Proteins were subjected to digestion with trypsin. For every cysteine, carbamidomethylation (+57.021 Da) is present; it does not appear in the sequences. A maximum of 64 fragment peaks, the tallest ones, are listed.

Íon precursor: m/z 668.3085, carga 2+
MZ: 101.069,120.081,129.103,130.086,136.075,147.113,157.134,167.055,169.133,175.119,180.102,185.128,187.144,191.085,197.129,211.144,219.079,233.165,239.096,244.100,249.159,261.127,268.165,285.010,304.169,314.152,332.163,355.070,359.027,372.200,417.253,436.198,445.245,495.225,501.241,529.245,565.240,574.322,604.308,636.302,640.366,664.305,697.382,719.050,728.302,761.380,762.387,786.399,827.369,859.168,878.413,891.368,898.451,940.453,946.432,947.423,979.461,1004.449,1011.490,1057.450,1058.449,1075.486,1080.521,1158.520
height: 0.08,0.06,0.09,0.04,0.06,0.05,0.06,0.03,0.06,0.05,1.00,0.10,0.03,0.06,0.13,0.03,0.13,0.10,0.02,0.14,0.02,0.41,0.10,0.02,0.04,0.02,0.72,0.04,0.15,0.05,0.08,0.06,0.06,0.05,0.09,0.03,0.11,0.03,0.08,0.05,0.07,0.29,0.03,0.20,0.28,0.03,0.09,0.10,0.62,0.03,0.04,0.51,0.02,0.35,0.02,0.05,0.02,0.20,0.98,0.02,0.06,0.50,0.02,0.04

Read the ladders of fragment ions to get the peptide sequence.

The neutral mass is 1334.602 Da for the 2+ precursor at m/z 668.3085.

y series, C-terminal residue first, counted from water plus a proton (19.018):
y1 175.119: +156.101 = R
y3 436.198: +261.079 = possibly C(+57.02) + T, or M(+15.99) + N
y4 565.240: +129.042 = E
y5 728.302: +163.062 = Y
y6 891.368: +163.066 = Y
y7 1004.449: +113.081 = L/I
y8 1075.486: +71.037 = A
Final y -> MH+: 260.12 = possibly L/I + M(+15.99), or P + Y

b ladder, read from the N-terminal end, beginning with a proton (1.007):
b2 261.127: +260.120 = possibly L/I + M(+15.99), or P + Y
b3 332.163: +71.036 = A
b4 445.245: +113.082 = L/I

That gives [gap 260.120]ALYYE[gap 261.079]R; these steps do not settle the rest. L = Leu or Ile.

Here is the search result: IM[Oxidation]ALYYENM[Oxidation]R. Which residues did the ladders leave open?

260.120 Da is IM[Oxidation], whose residues add up to 260.119.
261.079 Da is NM[Oxidation], whose residues add up to 261.078.
Total: 1334.600 Da calculated, 1334.602 Da from the precursor.

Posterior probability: 0.99
Peak assignments: 175.119 -> y1 +R | 436.198 -> y3 +NM[Oxidation] | 565.240 -> y4 +E | 728.302 -> y5 +Y | 891.368 -> y6 +Y | 1004.449 -> y7 +L | 1075.486 -> y8 +A | 261.127 -> b2 +IM[Oxidation] | 332.163 -> b3 +A | 445.245 -> b4 +L | 372.200 -> y3-CH4SO | 501.241 -> y4-CH4SO | 664.305 -> y5-CH4SO | 827.369 -> y6-CH4SO | 940.453 -> y7-CH4SO | 1011.490 -> y8-CH4SO | 529.245 -> y8-H2O^2 | 1158.520 -> y9-CH4SO | 197.129 -> b2-CH4SO | 268.165 -> b3-CH4SO | 314.152 -> b3-H2O | 304.169 -> a3 | 417.253 -> a4 | 495.225 -> int(M[Oxidation]ALY) | 136.075 -> imm. Y